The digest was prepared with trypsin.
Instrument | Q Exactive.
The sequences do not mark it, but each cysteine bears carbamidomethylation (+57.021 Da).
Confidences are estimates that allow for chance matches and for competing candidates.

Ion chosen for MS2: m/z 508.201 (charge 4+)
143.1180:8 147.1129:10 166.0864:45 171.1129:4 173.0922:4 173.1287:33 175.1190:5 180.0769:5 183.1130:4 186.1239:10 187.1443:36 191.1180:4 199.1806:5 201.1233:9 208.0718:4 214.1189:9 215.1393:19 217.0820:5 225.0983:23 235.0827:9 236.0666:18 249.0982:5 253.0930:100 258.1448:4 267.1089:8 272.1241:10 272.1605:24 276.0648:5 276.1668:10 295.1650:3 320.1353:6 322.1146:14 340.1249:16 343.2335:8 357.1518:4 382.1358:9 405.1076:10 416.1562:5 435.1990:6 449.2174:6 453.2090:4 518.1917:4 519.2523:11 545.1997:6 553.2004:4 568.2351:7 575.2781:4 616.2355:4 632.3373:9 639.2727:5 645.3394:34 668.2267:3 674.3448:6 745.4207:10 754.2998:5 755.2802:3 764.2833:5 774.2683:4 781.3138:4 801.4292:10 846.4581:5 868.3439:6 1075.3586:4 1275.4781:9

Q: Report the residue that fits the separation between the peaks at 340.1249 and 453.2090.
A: Spacing 113.0841 -> leucine or isoleucine (L/I), residue mass 113.0841.

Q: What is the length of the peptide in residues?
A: Residue count: 17.

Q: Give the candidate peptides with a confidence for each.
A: DHSIDGEHNDEYDHEAF, 99%

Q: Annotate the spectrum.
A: 166.0864: y1, 781.3138: y6, 253.0930: b2, 340.1249: b3, 453.2090: b4, 568.2351: b5, 754.2998: b7, 764.2833: b13^2, 235.0827: b2-18, 322.1146: b3-18, 435.1990: b4-18, 616.2355: b11-18^2, 755.2802: b13-18^2, 225.0983: a2, 382.1358: int DHE, 416.1562: int YDH, 545.1997: int EYDH

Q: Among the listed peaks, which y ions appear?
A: y1 and y6.

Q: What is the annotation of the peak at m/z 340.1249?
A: The identity of the m/z 340.1249 peak is b3: the first 3 residues (DHS), charge 1+.

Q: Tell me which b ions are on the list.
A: b2, b3, b4, b5, b7 and b13.

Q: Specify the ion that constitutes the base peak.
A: Identity of m/z 253.0930: b2 - the first 2 residues (DH), charge 1+.